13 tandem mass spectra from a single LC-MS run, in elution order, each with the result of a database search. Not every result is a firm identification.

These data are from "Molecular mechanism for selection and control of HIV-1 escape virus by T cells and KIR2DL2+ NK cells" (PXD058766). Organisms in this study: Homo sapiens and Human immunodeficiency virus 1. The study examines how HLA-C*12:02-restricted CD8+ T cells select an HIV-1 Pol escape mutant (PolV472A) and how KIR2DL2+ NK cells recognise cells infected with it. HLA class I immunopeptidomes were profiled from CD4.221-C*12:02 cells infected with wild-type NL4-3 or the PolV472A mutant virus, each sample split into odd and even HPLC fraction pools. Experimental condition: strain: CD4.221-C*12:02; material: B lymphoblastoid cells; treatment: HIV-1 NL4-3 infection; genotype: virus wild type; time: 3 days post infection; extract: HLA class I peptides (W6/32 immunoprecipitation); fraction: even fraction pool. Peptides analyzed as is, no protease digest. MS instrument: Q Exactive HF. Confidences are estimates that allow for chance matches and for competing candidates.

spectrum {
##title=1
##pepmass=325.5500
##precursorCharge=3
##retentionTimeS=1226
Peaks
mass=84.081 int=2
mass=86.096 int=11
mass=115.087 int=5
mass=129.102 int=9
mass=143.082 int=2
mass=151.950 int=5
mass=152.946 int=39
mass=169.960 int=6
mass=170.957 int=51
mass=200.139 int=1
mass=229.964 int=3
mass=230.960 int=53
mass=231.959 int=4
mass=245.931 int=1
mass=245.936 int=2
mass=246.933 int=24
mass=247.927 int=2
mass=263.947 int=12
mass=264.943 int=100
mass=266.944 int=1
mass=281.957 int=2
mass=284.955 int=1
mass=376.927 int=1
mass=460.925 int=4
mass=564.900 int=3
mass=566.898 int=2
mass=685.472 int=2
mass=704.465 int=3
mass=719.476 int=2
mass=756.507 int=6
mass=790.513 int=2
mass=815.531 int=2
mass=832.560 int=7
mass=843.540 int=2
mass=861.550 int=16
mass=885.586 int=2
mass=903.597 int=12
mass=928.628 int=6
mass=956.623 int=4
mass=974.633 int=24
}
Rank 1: AAKKTKKSL, probable
Theoretical neutral mass: 973.6284 Da; Precursor mass error: -0.3 ppm; Matched intensity: 18%; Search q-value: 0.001; Species: Homo sapiens
Interpreted peaks:
| m/z | ion |
|---|---|
| 84.081 | K-NH3 immonium |
| 86.096 | L/I immonium |
| 115.087 | a2 |
| 143.082 | b2 |
| 200.139 | b4(2+) |
| 704.465 | y6 |
| 756.507 | b7 |
| 815.531 | y7-NH3 |
| 832.560 | y7 |
| 843.540 | b8 |
| 885.586 | y8-H2O |
| 903.597 | y8 |
| 974.633 | prec |

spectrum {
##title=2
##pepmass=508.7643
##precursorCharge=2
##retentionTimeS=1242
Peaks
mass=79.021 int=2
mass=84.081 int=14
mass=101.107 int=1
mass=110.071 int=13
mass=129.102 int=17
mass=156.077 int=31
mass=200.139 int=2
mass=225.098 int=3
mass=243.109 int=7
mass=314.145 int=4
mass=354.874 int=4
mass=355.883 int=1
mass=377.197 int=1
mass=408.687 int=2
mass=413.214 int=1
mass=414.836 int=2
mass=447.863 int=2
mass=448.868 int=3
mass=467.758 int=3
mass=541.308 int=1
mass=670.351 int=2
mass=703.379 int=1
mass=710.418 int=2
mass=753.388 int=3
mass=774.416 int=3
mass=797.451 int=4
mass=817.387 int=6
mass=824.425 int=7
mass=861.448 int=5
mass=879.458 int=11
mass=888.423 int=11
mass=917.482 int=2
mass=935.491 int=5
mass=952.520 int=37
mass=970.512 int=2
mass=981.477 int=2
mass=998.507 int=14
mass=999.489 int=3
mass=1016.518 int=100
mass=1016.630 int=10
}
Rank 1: KAM(+15.99)EKVASH, secure
Theoretical neutral mass: 1015.5121 Da; Precursor mass error: +1.9 ppm; Matched intensity: 64%; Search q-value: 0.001; Species: Homo sapiens
Interpreted peaks:
| m/z | ion |
|---|---|
| 84.081 | K-NH3 immonium |
| 101.107 | a1 |
| 110.071 | H immonium |
| 156.077 | y1 |
| 200.139 | b2 |
| 225.098 | y2-H2O |
| 243.109 | y2 |
| 314.145 | y3 |
| 413.214 | y4 |
| 541.308 | y5 |
| 670.351 | y6 |
| 703.379 | b6 |
| 710.418 | b7-CH4SO |
| 753.388 | y7-CH4SO |
| 774.416 | b7 |
| 797.451 | b8-CH4SO |
| 817.387 | y7 |
| 824.425 | y8-CH4SO |
| 861.448 | b8 |
| 888.423 | y8 |
| 1016.518 | prec |

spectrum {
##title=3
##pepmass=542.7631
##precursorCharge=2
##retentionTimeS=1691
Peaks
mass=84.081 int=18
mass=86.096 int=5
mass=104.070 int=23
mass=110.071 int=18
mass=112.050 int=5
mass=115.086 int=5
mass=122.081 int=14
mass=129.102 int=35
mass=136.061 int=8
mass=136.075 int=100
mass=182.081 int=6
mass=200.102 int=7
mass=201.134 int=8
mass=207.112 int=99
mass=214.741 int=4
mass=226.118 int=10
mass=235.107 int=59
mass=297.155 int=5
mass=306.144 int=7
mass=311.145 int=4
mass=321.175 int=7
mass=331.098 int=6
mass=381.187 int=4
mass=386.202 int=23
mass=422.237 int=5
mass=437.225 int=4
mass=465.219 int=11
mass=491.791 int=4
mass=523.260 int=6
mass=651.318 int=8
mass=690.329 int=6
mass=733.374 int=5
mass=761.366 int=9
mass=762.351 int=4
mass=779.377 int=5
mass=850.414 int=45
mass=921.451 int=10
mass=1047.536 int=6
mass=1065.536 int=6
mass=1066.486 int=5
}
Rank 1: YAAQQHPQAA, secure
Theoretical neutral mass: 1083.5098 Da; Precursor mass error: +1.7 ppm; Matched intensity: 67%; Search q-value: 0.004; Species: Homo sapiens
Interpreted peaks:
| m/z | ion |
|---|---|
| 110.071 | H immonium |
| 136.075 | Y immonium |
| 200.102 | AQ internal |
| 207.112 | a2 |
| 226.118 | PQ internal |
| 235.107 | b2 |
| 297.155 | PQA internal |
| 306.144 | b3 |
| 386.202 | y4 |
| 465.219 | AQQH internal |
| 523.260 | y5 |
| 651.318 | y6 |
| 762.351 | y7-NH3 |
| 779.377 | y7 |
| 850.414 | y8 |
| 921.451 | y9 |

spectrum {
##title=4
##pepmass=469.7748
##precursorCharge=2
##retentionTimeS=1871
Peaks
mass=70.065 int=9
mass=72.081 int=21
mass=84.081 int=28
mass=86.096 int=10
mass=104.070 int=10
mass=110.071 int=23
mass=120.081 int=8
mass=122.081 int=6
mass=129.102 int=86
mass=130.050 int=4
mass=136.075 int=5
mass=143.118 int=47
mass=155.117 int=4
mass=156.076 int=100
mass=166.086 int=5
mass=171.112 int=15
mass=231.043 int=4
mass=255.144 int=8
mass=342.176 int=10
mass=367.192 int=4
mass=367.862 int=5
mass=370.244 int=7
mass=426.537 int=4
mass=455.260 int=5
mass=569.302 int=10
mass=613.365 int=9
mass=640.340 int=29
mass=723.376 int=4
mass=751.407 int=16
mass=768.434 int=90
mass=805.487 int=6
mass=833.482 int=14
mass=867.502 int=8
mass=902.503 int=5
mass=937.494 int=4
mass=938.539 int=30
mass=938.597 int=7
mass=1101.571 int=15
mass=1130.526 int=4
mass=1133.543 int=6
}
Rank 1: AVKANISVH, secure
Theoretical neutral mass: 937.5345 Da; Precursor mass error: +0.6 ppm; Matched intensity: 67%; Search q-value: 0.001; Species: Homo sapiens
Interpreted peaks:
| m/z | ion |
|---|---|
| 72.081 | V immonium |
| 84.081 | K-NH3 immonium |
| 86.096 | L/I immonium |
| 110.071 | H immonium |
| 143.118 | a2 |
| 156.076 | y1 |
| 171.112 | b2 |
| 255.144 | y2 |
| 342.176 | y3 |
| 370.244 | b4 |
| 455.260 | y4 |
| 569.302 | y5 |
| 640.340 | y6 |
| 751.407 | y7-NH3 |
| 768.434 | y7 |
| 867.502 | y8 |
| 938.539 | prec |

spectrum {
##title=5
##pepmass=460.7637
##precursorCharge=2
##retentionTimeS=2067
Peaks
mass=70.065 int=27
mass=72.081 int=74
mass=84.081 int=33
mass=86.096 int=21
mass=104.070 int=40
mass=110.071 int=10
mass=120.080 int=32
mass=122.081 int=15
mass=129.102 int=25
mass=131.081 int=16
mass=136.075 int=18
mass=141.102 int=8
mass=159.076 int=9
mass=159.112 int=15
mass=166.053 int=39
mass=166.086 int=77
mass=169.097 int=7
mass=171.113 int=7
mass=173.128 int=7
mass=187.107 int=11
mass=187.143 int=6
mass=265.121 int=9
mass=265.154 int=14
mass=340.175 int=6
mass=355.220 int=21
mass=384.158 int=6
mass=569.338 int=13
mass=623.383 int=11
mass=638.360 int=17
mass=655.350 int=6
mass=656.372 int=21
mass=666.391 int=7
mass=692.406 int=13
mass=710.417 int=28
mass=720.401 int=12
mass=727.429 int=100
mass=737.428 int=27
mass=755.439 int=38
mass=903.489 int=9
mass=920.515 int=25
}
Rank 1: KGKSPASVF, probable
Theoretical neutral mass: 919.5127 Da; Precursor mass error: +0.1 ppm; Matched intensity: 46%; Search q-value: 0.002; Species: Homo sapiens
Interpreted peaks:
| m/z | ion |
|---|---|
| 70.065 | P immonium |
| 72.081 | V immonium |
| 84.081 | K-NH3 immonium |
| 120.080 | F immonium |
| 166.086 | y1 |
| 169.097 | b2-NH3 |
| 265.154 | y2 |
| 569.338 | b6 |
| 638.360 | b7-H2O |
| 656.372 | b7 |
| 737.428 | b8-H2O |
| 755.439 | b8 |
| 920.515 | prec |

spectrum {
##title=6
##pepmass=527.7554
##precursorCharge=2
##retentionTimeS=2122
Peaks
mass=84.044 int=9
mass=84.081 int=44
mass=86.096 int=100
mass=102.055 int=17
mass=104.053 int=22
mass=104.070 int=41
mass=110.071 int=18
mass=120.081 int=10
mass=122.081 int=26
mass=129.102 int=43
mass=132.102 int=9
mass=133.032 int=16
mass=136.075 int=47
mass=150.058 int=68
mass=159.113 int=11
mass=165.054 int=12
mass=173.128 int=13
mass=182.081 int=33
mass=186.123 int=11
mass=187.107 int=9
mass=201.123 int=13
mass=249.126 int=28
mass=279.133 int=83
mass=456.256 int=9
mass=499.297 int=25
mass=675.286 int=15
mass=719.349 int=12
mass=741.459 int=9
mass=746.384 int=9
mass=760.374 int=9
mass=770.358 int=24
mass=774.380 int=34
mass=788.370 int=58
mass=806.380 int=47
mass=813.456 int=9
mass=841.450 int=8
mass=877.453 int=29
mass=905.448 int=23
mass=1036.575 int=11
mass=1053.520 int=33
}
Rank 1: LSM(+15.99)RNTSVM, secure
Theoretical neutral mass: 1053.4947 Da; Precursor mass error: +1.5 ppm; Matched intensity: 40%; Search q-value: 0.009; Species: Homo sapiens
Interpreted peaks:
| m/z | ion |
|---|---|
| 86.096 | L/I immonium |
| 104.053 | M immonium |
| 150.058 | y1 |
| 173.128 | a2 |
| 201.123 | b2 |
| 249.126 | y2 |
| 719.349 | b6 |
| 788.370 | b7-H2O |
| 806.380 | b7 |
| 841.450 | b8-CH4SO |
| 877.453 | a8 |
| 905.448 | b8 |

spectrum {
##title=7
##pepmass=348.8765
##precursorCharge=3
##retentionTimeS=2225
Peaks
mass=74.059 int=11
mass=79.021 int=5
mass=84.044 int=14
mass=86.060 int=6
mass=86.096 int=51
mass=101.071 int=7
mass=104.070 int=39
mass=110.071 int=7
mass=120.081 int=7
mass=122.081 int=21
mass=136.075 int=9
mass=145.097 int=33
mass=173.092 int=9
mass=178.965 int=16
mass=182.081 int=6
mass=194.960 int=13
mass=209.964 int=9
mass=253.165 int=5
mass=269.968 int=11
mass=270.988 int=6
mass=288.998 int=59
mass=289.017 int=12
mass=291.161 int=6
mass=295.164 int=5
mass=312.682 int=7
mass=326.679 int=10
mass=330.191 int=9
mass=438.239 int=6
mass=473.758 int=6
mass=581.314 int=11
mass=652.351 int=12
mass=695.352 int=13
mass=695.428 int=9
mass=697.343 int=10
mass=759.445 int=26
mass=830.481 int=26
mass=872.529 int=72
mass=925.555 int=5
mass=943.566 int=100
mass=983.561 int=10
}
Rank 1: TASRVIREL, favoured
Interpreted peaks:
| m/z | ion |
|---|---|
| 74.059 | a1 |
| 84.044 | E-H2O immonium |
| 86.096 | L/I immonium |
| 145.097 | a2 |
| 173.092 | b2 |
| 872.529 | y7 |
| 925.555 | y8-H2O |
| 943.566 | y8 |

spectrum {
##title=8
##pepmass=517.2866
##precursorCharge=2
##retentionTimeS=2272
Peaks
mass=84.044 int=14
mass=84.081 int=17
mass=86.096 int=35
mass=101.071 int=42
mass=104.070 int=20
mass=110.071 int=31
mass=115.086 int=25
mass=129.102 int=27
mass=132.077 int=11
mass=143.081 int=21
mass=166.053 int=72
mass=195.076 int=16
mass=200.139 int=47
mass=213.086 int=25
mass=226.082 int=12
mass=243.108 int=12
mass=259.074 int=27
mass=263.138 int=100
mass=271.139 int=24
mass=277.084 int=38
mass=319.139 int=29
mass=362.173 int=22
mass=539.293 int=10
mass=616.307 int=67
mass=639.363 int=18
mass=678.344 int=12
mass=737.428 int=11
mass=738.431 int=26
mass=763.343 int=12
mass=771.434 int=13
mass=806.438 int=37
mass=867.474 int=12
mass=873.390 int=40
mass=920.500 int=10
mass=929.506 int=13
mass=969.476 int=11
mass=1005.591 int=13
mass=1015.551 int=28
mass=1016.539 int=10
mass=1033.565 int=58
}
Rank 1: NLKDKTAPF, probable
Theoretical neutral mass: 1032.5604 Da; Precursor mass error: -1.7 ppm; Matched intensity: 30%; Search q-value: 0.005; Species: Homo sapiens
Interpreted peaks:
| m/z | ion |
|---|---|
| 84.081 | K-NH3 immonium |
| 86.096 | L/I immonium |
| 200.139 | a2 |
| 263.138 | y2 |
| 678.344 | y6 |
| 771.434 | b7 |
| 806.438 | y7 |
| 1033.565 | prec |

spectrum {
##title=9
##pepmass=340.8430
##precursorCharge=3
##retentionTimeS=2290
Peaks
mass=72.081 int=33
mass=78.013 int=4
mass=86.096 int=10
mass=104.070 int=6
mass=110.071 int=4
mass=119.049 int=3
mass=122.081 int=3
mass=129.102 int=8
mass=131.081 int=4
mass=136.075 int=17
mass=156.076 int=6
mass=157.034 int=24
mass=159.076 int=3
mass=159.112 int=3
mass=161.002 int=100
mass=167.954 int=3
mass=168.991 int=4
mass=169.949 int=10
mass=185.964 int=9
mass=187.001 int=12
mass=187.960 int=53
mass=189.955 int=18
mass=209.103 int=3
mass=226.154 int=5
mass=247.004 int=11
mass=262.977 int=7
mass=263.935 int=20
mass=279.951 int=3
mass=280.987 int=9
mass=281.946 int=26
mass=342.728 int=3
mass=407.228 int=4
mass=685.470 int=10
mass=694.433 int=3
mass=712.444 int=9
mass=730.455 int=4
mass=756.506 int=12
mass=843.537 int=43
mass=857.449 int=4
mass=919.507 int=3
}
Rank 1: YAHELPKY, probable
Theoretical neutral mass: 1019.5076 Da; Precursor mass error: -0.5 ppm; Matched intensity: 8%; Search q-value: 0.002; Species: Homo sapiens
Interpreted peaks:
| m/z | ion |
|---|---|
| 86.096 | L/I immonium |
| 110.071 | H immonium |
| 136.075 | Y immonium |
| 407.228 | y3 |
| 857.449 | y7 |

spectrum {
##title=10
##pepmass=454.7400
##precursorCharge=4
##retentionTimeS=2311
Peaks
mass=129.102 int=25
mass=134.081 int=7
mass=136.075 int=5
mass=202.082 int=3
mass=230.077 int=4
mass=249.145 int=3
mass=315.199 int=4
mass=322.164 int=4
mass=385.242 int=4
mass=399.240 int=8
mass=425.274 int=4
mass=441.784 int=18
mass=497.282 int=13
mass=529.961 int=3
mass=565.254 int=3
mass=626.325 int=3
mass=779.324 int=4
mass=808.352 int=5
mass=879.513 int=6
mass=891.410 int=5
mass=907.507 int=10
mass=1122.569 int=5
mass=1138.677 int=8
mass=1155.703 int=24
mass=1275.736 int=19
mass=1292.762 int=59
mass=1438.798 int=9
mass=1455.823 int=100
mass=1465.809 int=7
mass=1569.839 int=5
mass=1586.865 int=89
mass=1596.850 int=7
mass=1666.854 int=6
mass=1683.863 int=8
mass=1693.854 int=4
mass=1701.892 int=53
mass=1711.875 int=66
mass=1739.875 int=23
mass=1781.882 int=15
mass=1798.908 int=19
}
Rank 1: NDMYHSRALQVVRAR, probable
Theoretical neutral mass: 1814.9322 Da; Precursor mass error: -0.7 ppm; Matched intensity: 57%; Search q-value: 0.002; Species: Homo sapiens
Interpreted peaks:
| m/z | ion |
|---|---|
| 136.075 | Y immonium |
| 202.082 | a2 |
| 230.077 | b2 |
| 1138.677 | y10-NH3 |
| 1155.703 | y10 |
| 1275.736 | y11-NH3 |
| 1292.762 | y11 |
| 1438.798 | y12-NH3 |
| 1455.823 | y12 |
| 1569.839 | y13-NH3 |
| 1586.865 | y13 |
| 1701.892 | y14 |

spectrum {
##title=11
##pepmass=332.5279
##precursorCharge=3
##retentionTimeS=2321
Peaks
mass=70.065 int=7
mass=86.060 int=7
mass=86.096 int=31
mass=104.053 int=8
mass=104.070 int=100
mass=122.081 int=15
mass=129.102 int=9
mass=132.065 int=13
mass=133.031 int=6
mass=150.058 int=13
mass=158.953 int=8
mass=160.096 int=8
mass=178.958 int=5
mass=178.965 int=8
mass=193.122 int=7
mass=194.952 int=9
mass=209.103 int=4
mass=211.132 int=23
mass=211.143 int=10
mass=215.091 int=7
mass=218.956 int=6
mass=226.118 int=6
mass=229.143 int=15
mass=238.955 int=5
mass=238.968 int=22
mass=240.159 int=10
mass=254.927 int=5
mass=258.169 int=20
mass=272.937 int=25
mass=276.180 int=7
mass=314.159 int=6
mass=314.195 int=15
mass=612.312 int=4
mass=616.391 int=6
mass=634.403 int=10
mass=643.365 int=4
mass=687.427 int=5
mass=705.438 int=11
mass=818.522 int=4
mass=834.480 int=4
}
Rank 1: IAHVKPSIM, probable
Theoretical neutral mass: 994.5634 Da; Precursor mass error: -1.5 ppm; Matched intensity: 17%; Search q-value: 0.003; Species: Homo sapiens
Interpreted peaks:
| m/z | ion |
|---|---|
| 70.065 | P immonium |
| 86.096 | L/I immonium |
| 104.053 | M immonium |
| 150.058 | y1 |
| 211.132 | b4(2+) |

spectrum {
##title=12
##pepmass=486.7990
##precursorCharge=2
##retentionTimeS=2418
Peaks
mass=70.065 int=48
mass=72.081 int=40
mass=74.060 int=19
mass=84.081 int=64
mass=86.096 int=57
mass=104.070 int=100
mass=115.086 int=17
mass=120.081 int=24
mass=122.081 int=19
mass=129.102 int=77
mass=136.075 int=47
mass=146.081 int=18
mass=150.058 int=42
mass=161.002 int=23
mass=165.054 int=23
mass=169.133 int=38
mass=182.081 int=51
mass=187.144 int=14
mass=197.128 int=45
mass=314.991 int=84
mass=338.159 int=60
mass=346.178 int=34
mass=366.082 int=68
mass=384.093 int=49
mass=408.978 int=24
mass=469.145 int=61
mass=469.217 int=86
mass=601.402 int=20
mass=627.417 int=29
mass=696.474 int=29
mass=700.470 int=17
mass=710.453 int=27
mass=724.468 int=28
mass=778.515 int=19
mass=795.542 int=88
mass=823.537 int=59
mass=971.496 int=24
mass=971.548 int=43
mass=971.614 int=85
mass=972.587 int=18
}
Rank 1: KASKVIPVM, probable
Theoretical neutral mass: 971.5838 Da; Precursor mass error: -0.3 ppm; Matched intensity: 31%; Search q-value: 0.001; Species: Homo sapiens
Interpreted peaks:
| m/z | ion |
|---|---|
| 70.065 | P immonium |
| 72.081 | V immonium |
| 84.081 | K-NH3 immonium |
| 86.096 | L/I immonium |
| 150.058 | y1 |
| 346.178 | y3 |
| 627.417 | b6 |
| 696.474 | a7 |
| 724.468 | b7 |
| 795.542 | a8 |
| 823.537 | b8 |
| 972.587 | prec |

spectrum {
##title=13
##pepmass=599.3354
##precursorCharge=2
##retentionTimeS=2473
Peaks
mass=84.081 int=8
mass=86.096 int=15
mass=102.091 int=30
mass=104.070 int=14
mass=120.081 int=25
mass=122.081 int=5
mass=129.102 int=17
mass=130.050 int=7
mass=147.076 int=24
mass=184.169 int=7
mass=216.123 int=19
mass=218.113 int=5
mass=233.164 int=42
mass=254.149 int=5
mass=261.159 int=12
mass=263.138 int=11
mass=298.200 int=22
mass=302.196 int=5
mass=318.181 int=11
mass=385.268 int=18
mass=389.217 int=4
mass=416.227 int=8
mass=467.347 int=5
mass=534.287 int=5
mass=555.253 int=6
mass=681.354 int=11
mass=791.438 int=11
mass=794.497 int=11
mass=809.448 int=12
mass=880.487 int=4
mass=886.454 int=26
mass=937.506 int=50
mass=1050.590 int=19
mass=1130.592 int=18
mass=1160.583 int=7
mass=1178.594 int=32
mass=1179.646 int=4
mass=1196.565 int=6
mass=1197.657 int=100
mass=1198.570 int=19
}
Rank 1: FLGAKFKTSAQ, secure
Theoretical neutral mass: 1196.6554 Da; Precursor mass error: +0.7 ppm; Matched intensity: 55%; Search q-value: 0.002; Species: Homo sapiens
Interpreted peaks:
| m/z | ion |
|---|---|
| 84.081 | K-NH3 immonium |
| 86.096 | L/I immonium |
| 120.081 | F immonium |
| 130.050 | y1-NH3 |
| 147.076 | y1 |
| 218.113 | y2 |
| 233.164 | a2 |
| 261.159 | b2 |
| 318.181 | b3 |
| 389.217 | b4 |
| 534.287 | y5 |
| 681.354 | y6 |
| 791.438 | y7-H2O |
| 809.448 | y7 |
| 880.487 | y8 |
| 937.506 | y9 |
| 1050.590 | y10 |
| 1197.657 | prec |